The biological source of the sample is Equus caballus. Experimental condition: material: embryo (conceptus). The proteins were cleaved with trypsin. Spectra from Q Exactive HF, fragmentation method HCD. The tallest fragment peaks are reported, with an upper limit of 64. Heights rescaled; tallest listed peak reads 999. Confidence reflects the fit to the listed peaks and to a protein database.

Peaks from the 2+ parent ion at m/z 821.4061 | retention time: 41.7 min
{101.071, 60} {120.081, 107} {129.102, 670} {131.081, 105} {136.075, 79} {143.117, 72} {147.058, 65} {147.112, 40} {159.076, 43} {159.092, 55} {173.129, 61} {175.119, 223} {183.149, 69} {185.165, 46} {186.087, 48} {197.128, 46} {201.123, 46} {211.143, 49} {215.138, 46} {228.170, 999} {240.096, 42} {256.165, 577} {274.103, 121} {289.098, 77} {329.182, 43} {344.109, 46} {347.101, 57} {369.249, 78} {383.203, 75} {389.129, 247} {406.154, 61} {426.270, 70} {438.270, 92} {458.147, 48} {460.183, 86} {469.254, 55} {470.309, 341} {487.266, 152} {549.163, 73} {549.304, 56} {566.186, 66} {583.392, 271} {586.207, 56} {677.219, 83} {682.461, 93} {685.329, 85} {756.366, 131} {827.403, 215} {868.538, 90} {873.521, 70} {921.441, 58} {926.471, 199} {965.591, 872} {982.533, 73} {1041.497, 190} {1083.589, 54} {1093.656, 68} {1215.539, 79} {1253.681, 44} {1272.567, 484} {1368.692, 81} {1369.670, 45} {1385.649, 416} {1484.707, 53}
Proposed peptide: [+57.0215]-TDDC[+57.0215]QPWVLPVVR - 75%; or TD[+57.0215]DC[+57.0215]QPWVLPVVR - 10%
Precursor neutral mass: 1640.798 Da
Explained peaks (top candidate):
101.071  immonium Q
131.081  a1
159.076  b1
159.092  immonium W
175.119  y1
274.103  b2
389.129  b3
470.309  y4
549.163  b4
583.392  y5
677.219  b5
682.461  y6
868.538  y7
965.591  y8
1093.656  y9
1253.681  y10